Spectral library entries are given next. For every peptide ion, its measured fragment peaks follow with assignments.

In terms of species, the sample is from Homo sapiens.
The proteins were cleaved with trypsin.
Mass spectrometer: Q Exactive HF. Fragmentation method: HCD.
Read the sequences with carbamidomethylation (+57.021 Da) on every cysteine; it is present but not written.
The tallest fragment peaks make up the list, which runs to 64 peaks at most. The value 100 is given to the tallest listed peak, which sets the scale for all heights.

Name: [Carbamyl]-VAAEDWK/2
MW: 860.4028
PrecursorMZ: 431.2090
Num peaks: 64
120.081 13
129.102 22 y1-H2O
130.065 3
130.087 17 y1-NH3
132.081 3
141.102 4
143.082 81 b1
143.118 24
147.113 32 y1
159.092 31 immonium W
169.098 11
170.060 5
171.113 17
173.092 5 int(AE-CO)
175.121 3
183.113 5
185.092 3
187.087 3
197.092 6
201.087 8 int(AE)
201.123 3
208.953 8
210.950 4
211.108 5
214.119 21 b2
218.150 11
227.066 3 int(ED-H2O)
245.077 7 int(ED)
268.129 3
272.125 6 int(AAE)
274.119 9 int(DW-CO)
284.138 3
288.170 11
294.145 7
298.156 6
302.115 4 int(DW)
315.181 5 y2-H2O
316.114 19 int(AED)
316.166 13 y2-NH3
322.140 11
332.124 3
333.192 100 y2
340.151 4
350.135 20
359.029 3
361.026 19
365.218 12
387.151 20 int(AAED)
387.271 5
413.183 3
448.219 28 y3
474.198 6
476.251 7
494.260 6
502.193 5 int(AEDW)
509.302 6
528.208 4
545.235 13
559.250 11 y4-H2O
573.230 7
577.262 19 y4
648.299 61 y5
701.325 3 y6-H2O
719.336 94 y6
Conf.: fairly confident

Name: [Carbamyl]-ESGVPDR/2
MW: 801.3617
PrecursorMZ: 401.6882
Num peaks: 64
120.081 15
129.103 28
130.066 4
130.087 6
145.061 28 a1
147.113 10
156.077 20
158.092 8 y1-NH3
159.092 17
171.113 5
173.056 33 b1
175.119 71 y1
194.103 12
199.071 4
207.088 4
213.087 5 int(PD)
218.150 5
226.119 4
226.155 4
230.092 5
235.083 6
238.082 5
242.078 6 b2-H2O
244.165 22
253.093 17
258.091 12
258.142 4
290.150 5
292.105 4
299.099 16 b3-H2O
301.129 5
309.156 16
310.116 7
312.119 4
317.108 4 b3
327.165 7
334.623 4
344.172 12
355.199 4
357.626 21
370.172 23 y3-NH3
374.115 4
385.220 4
386.205 4
387.199 100 y3
392.176 10
404.194 4
473.178 10
486.266 7 y4
501.249 17
511.194 4
542.230 4
543.290 17 y5
549.260 49
570.231 8
618.289 8
619.272 4
630.321 53 y6
633.320 5
640.304 8
646.275 5
647.263 11
664.287 49
704.354 4
Conf.: fairly confident

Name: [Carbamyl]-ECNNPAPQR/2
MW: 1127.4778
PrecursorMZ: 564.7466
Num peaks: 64
120.081 9
129.066 7
129.102 36
130.086 11
133.043 25 immonium C(cam)
136.076 8
145.061 5 a1
147.076 4
147.113 15
159.101 4
171.075 5
172.071 11
173.056 18 b1
175.119 25 y1
178.065 6
184.071 5
210.025 4
212.067 4
212.103 4 int(NP)
217.082 7
218.150 4
226.117 6 int(PQ)
230.058 4
235.119 9
262.083 5
272.069 4
272.171 8
275.081 11 int(CN)
303.178 4 y2
315.074 5 b2-H2O
319.158 4
321.066 4
324.658 16
333.087 10 b2
364.163 6
372.097 13
376.184 4
383.204 12 y3-NH3
389.122 9 int(CNN)
392.108 5
400.230 73 y3
416.261 9
443.986 5
446.147 5
451.184 5
458.268 6
471.270 15 y4
483.131 7
490.181 4
491.740 5
500.299 14
544.151 4 b4-NH3
552.279 12
561.168 7 b4
568.319 100 y5
626.323 4
682.366 15 y6
796.409 15 y7
807.369 6
826.444 4
854.383 11
939.407 5 y8-NH3
956.434 15 y8
1020.398 4
Conf.: fairly confident

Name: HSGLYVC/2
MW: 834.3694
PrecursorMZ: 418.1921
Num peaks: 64
120.081 5
129.102 9
130.086 3
133.043 27 immonium C(cam)
134.027 2
136.076 14 immonium Y
138.055 13
138.067 2
143.118 3
144.011 3
147.112 3
155.081 3
156.077 2
162.022 33
173.129 1
175.119 5
179.049 100 y1
179.610 1
187.108 2
192.999 2
197.102 2 a2
201.123 3
202.053 4
219.080 3
224.970 2
225.098 17 b2
230.149 1
234.098 3
237.133 2
258.145 5 int(SGL)
264.109 3 b3-H2O
270.144 2
271.147 3
278.117 9 y2
282.120 9 b3
284.160 1
294.180 2
301.128 2
305.181 3
349.198 2
351.212 2
367.209 13 a4
377.193 2 b4-H2O
386.731 5
393.213 2
395.204 28 b4
421.205 1 int(SGLY)
449.252 2
459.275 2
505.297 5
512.259 4
513.248 3
513.765 2
526.242 1
530.272 18 a5
540.254 6 b5-H2O
558.267 30 b5
611.332 3
612.321 2
618.381 10
629.338 6 a6
639.323 3 b6-H2O
657.336 4 b6
723.333 2
Conf.: fairly confident